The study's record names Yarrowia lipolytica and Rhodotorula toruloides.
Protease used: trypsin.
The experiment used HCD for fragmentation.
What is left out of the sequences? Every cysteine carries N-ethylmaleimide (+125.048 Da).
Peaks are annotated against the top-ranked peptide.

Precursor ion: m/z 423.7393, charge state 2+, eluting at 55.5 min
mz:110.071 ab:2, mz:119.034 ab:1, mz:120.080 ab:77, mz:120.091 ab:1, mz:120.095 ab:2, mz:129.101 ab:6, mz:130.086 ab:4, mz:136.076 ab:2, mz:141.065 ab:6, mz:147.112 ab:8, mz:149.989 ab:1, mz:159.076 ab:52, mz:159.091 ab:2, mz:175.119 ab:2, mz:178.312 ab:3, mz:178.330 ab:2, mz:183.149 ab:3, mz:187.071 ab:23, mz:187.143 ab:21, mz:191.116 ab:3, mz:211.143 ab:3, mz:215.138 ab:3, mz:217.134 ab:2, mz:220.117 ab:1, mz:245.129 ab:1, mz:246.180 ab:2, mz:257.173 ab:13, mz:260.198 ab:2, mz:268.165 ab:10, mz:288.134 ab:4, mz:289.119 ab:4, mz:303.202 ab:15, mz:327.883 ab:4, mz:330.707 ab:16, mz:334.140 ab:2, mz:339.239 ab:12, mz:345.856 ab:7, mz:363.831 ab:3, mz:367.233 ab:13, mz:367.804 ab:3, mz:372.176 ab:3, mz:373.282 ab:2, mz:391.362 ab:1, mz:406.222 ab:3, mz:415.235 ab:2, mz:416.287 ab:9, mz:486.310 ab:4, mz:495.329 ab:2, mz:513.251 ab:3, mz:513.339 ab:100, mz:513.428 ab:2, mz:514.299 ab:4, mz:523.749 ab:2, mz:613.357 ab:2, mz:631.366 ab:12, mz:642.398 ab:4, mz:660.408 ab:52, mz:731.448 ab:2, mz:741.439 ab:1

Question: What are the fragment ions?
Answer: 147.11: y_1 +K | 246.18: y_2 +V | 303.20: y_3 +G | 416.29: y_4 +L | 513.34: y_5 +P | 257.17: y_5²⁺ | 660.41: y_6 +F | 330.71: y_6²⁺ | 731.45: y_7 +A | 187.07: b_2 +DA | 334.14: b_3 +F | 129.10: y_1-H2O | 130.09: y_1-NH3 | 159.08: a_2 | 183.15: int PL-CO | 211.14: int PL | 217.13: int FP-CO | 245.13: int FP | 268.17: int PLG | 367.23: int PLGV | 415.24: int FPLG | 120.08: imm(F)

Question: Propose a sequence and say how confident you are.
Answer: DAFPLGVK (99%)

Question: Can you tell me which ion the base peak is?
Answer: Ion: y_5. m/z: 513.339. Corresponds to the last 5 residues (PLGVK), charge 1+.

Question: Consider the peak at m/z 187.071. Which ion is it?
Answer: The identity of the m/z 187.071 peak is b_2: the first 2 residues (DA), charge 1+.